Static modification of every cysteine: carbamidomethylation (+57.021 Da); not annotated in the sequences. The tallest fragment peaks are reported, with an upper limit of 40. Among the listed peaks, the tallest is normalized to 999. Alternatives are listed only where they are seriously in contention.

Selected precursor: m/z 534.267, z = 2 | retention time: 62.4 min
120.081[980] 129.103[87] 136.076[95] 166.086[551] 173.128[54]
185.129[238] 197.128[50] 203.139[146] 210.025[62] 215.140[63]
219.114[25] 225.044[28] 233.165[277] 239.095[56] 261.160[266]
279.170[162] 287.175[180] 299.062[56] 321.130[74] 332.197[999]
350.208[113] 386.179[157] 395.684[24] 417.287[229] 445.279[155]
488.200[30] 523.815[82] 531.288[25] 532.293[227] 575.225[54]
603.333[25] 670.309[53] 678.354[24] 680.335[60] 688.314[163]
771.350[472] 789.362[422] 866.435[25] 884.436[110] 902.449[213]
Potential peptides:
1. KEDDSLTIF [99%]
Monoisotopic mass: 1066.5183 Da; Matched intensity: 53%; Backbone bonds with an ion: 5 of 8; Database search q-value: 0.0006; Protein match: Neurofascin (Nfasc, P97685); Protein positions: 572-580; Precursor neutral mass: 1066.519 Da; Termini: one end was not made by the enzyme; Order not fixed by the main ion series: K1-D4
Annotation:
120.081[980][imm F] 129.103[87][unknown] 136.076[95][unknown] 166.086[551][y_1] 173.128[54][unknown]
185.129[238][unknown] 197.128[50][LT-H2O internal] 203.139[146][unknown] 210.025[62][unknown] 215.140[63][LT internal]
219.114[25][unknown] 225.044[28][unknown] 233.165[277][unknown] 239.095[56][unknown] 261.160[266][y_2-H2O]
279.170[162][y_2] 287.175[180][unknown] 299.062[56][unknown] 321.130[74][unknown] 332.197[999][unknown]
350.208[113][unknown] 386.179[157][b_7-H2O 2+] 395.684[24][unknown] 417.287[229][unknown] 445.279[155][unknown]
488.200[30][b_4] 523.815[82][unknown] 531.288[25][unknown] 532.293[227][unknown] 575.225[54][b_5]
603.333[25][unknown] 670.309[53][b_6-H2O] 678.354[24][unknown] 680.335[60][unknown] 688.314[163][b_6]
771.350[472][b_7-H2O] 789.362[422][b_7] 866.435[25][unknown] 884.436[110][b_8-H2O] 902.449[213][b_8]

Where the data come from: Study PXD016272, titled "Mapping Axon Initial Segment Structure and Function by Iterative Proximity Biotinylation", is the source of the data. Sample origin: Rattus norvegicus. The study maps the proteome of the neuronal axon initial segment by proximity biotinylation in cultured rat hippocampal neurons. BirA* was fused to NF186, Ndel1 or Trim46 to target membrane, cytosolic and microtubule compartments, with a non-targeted mutant (NF186 lacking FIGQY) or a reversed fusion orientation as comparison. Biotinylated proteins were captured on streptavidin and quantified by spectral counts. Conditions of this sample: strain: Sprague-Dawley; material: primary hippocampal neurons; extract: streptavidin pull-down of biotinylated proteins. Proteins were subjected to digestion with trypsin. The technique used to fragment the peptides was HCD.